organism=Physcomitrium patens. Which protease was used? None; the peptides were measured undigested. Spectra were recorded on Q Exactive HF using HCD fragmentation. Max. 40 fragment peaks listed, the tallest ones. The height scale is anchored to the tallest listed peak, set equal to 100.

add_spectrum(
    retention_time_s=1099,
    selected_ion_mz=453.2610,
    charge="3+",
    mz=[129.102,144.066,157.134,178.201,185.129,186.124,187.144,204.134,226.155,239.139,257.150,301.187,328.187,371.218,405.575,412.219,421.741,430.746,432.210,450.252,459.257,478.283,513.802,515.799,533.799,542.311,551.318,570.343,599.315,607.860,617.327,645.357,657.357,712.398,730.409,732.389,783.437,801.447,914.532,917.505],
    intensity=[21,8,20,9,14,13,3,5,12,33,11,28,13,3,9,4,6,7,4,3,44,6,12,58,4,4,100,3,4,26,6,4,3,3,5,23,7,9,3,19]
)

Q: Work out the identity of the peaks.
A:
ion	m/z
y2	204.13
y3	301.19
y6	645.36
y7	732.39
y8²⁺	430.75
y9	917.51
y9²⁺	459.26
y10²⁺	515.80
y11²⁺	551.32
y12²⁺	607.86
y12³⁺	405.58
b1	144.07
b2	257.15
b3	328.19
y2-H2O	186.12
y4-H2O	412.22
y8-H2O²⁺	421.74
y9-H2O²⁺	450.25
y11-H2O²⁺	542.31
b2-H2O	239.14
internal-IA-CO	157.13
internal-IA	185.13
internal-PK	226.16
internal-SSKE	432.21

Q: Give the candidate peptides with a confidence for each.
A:
  [+42.0106]-TIAIGKSSKEPKG (0.99)